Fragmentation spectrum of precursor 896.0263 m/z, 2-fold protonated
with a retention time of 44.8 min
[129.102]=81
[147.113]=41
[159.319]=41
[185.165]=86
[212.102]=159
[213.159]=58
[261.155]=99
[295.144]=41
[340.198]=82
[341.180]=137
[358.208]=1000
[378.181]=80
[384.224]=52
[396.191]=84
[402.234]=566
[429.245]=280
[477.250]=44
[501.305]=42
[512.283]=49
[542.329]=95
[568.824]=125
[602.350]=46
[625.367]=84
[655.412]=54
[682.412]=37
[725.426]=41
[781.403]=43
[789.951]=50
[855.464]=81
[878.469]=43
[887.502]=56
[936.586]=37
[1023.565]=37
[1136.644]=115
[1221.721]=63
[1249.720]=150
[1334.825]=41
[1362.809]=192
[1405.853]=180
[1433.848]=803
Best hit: VIEQTQRPAIILAPNK, almost certain, 99%
Chemical formula: C80H139N23O23 | Intensity explained: 76% | Bond coverage: 10 of 15 | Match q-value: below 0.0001 | Source protein: UvrABC system protein B (uvrB, A1B1L9) | Position in protein: 87-102 | Protein's organism: Paracoccus denitrificans | Precursor neutral mass: 1790.038 Da
Fragment annotation: 147.113 = y1, 261.155 = y2, 358.208 = y3, 429.245 = y4, 542.329 = y5, 655.412 = y6, 936.586 = y9, 725.426 = y13(2+), 789.951 = y14(2+), 213.159 = b2, 855.464 = b7, 1023.565 = b9, 512.283 = b9(2+), 1136.644 = b10, 568.824 = b10(2+), 1249.720 = b11, 625.367 = b11(2+), 1362.809 = b12, 1433.848 = b13, 129.102 = y1-H2O, 340.198 = y3-H2O, 341.180 = y3-NH3, 185.165 = a2, 1405.853 = a13, 212.102 = internal-PN

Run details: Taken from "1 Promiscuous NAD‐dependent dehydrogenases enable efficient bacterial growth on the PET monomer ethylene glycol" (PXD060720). The origin of the sample is Paracoccus denitrificans SD1. Digest: trypsin. The spectra come from Orbitrap Exploris 480, and fragmentation was by HCD.